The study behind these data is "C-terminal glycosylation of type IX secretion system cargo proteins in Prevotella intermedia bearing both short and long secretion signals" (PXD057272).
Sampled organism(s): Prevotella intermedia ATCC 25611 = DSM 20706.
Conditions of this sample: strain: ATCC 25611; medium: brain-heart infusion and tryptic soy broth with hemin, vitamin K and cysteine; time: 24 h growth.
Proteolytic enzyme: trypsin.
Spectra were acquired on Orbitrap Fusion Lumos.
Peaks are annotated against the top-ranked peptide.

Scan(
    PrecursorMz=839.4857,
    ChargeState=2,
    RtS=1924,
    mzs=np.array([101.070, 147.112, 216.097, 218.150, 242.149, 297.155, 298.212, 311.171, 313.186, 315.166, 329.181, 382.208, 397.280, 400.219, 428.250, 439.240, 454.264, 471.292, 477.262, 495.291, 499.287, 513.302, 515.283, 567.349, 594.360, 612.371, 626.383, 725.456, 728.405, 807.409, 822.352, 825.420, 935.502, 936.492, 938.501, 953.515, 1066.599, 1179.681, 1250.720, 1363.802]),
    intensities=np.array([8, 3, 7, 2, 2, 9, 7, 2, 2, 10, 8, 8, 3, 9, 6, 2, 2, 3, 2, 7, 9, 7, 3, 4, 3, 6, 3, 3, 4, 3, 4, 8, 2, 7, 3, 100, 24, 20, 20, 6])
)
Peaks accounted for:
147.112,y1 +K
218.150,y2 +A
515.283,y5 +PEA
728.405,y7 +GR
953.515,y9 +PQ
477.262,y9²⁺
1066.599,y10 +L
1179.681,y11 +L
1250.720,y12 +A
1363.802,y13 +L
315.166,b3 +VSQ
428.250,b4 +L
499.287,b5 +A
612.371,b6 +L
725.456,b7 +L
400.219,y4-H2O
935.502,y9-H2O
936.492,y9-NH3
297.155,b3-H2O
594.360,b6-H2O
471.292,a5
216.097,int SQ
242.149,int QL
298.212,int LAL
311.171,int SQL-H2O
313.186,int QLA
329.181,int SQL
439.240,int PQGR
101.070,immonium Q
Match: VSQLALLPQGRPEAAK
Reliability: 0.99
Theoretical neutral mass: 1676.9574 Da
Precursor error: -0.3 ppm
Bond coverage: 9 of 15
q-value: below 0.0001
Neutral mass: 1676.957 Da